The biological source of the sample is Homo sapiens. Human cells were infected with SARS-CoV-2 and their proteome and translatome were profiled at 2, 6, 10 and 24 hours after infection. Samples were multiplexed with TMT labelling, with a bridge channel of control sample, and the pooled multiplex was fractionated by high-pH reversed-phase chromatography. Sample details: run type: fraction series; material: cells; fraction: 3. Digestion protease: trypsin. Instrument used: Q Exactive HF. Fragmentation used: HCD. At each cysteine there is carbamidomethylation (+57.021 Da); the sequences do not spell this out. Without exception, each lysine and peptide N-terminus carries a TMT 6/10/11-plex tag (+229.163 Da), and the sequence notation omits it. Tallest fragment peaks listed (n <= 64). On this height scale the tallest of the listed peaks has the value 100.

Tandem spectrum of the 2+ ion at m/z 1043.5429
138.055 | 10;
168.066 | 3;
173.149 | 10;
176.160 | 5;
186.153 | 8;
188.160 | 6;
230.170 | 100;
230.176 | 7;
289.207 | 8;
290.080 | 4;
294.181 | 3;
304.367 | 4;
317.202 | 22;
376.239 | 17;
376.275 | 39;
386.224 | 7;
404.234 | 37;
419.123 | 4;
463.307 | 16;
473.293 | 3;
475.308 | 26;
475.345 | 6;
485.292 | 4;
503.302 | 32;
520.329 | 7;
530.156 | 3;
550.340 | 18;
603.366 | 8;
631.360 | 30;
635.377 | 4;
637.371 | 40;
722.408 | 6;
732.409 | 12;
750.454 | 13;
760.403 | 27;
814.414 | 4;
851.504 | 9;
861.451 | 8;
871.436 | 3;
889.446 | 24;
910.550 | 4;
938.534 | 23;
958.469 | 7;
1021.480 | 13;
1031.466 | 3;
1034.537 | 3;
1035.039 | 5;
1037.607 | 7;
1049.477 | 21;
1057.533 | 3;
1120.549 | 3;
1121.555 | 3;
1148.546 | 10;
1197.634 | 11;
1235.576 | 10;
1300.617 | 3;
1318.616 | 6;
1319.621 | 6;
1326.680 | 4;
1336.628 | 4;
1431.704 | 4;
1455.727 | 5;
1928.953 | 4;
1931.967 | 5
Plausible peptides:
* SSVQEECVSTISSSK - 99%
PTMs: only the fixed ones
Error: +2.3 ppm
Intensity explained: 85%
Protein match: tRNA methyltransferase 10 homolog C (TRMT10C, Q7L0Y3)
Position in protein: 72-86
Species: Homo sapiens
Order taken from the database: none
Interpreted peaks: whole tag (230.170), y4 (637.371), y1 (376.275), b2 (404.234), b3 (503.302), b4 (631.360), b5 (760.403), a3 (475.308), b6 (889.446), y7 (938.534), b1 (317.202), b7 (1049.477), y3 (550.340), a2 (376.239), y2 (463.307), y5 (750.454), a7 (1021.480), a5 (732.409), y9 (1197.634), b8 (1148.546), b9 (1235.576), y6 (851.504), a1 (289.207), a6 (861.451), a4 (603.366), b2-H2O (386.224), y8 (1037.607), b10-H2O isotope (1319.621), b10-H2O (1318.616), p-H2O^2+ isotope (1035.039), y11 (1455.727), b11-H2O (1431.704), b3-H2O (485.292), y10 (1326.680), b10 (1336.628), int(EC) (290.080), int(EEC) (419.123), p-H2O^2+ (1034.537), a8 isotope (1121.555), b6-H2O (871.436), b7-H2O (1031.466), a8 (1120.549)